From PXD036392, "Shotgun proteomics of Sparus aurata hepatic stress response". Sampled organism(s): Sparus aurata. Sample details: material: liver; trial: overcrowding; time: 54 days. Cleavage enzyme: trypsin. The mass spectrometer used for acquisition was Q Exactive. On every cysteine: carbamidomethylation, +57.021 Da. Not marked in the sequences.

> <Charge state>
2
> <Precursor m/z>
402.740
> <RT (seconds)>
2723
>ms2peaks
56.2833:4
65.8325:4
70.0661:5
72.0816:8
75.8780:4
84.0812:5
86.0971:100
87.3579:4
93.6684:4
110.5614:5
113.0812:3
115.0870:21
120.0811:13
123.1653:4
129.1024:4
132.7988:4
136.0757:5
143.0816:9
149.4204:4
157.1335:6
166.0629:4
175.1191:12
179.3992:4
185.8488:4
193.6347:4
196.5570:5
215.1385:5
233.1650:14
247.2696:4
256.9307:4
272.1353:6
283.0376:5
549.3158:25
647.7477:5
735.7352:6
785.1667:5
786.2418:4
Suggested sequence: AAIFINR
Est. probability: 65%
Other possibilities: -
Measured neutral mass: 803.465 Da
Annotated peaks:
86.0971	immonium L/I
115.0870	a2
120.0811	immonium F
143.0816	b2
175.1191	y1
272.1353	y2-NH3
549.3158	y4